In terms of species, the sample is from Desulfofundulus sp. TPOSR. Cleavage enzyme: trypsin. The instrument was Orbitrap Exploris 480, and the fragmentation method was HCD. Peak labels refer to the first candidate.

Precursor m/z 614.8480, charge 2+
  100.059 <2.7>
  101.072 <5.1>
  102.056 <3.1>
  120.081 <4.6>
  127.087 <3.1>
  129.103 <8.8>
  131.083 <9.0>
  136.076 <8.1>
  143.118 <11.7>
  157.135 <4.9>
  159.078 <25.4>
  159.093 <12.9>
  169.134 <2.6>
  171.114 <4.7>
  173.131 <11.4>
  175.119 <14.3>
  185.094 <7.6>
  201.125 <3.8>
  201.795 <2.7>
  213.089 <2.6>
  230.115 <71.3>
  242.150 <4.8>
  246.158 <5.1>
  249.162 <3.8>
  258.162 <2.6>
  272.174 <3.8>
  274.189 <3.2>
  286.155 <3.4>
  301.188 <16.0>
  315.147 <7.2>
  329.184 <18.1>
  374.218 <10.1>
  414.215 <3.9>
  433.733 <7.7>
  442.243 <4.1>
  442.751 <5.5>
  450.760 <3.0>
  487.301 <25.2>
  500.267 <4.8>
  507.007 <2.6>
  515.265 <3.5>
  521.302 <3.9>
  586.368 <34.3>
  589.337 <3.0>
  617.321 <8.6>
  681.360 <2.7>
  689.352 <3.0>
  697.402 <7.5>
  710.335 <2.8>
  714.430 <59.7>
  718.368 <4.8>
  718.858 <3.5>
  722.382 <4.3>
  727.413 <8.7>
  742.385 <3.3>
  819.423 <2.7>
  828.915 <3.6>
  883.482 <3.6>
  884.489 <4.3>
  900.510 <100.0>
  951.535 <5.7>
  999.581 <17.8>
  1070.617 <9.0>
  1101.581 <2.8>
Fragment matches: y1 +R = 175.119, y2 +A = 246.158, y3 +Q = 374.218, y4 +I = 487.301, y5 +V = 586.368, y6 +Q = 714.430, y7 +W = 900.510, y7^2 = 450.760, y8 +V = 999.581, y9 +A = 1070.617, b2 +SA = 159.078, b3 +A = 230.115, b4 +V = 329.184, b5 +W = 515.265, b7 +QV = 742.385, y6-NH3 = 697.402, y7-NH3 = 883.482, y7-NH3^2 = 442.243, a2 = 131.083, a4 = 301.188, int(AV-CO) = 143.118, int(AV) = 171.114, int(IQ) = 242.150, int(VW-CO) = 258.162, int(VW) = 286.155, int(WQ) = 315.147, int(VWQ) = 414.215, imm Q = 101.072, imm W = 159.093
Peptide: SAAVWQVIQAR
Probability correct: 99%
Molecular formula: C55H89N17O15 | Calculated mass: 1227.6724 Da | Precursor mass error: +7.4 ppm | Share of listed intensity explained: 75% | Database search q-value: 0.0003 | Precursor neutral mass: 1227.681 Da | Order not fixed by the main ion series: S1-A2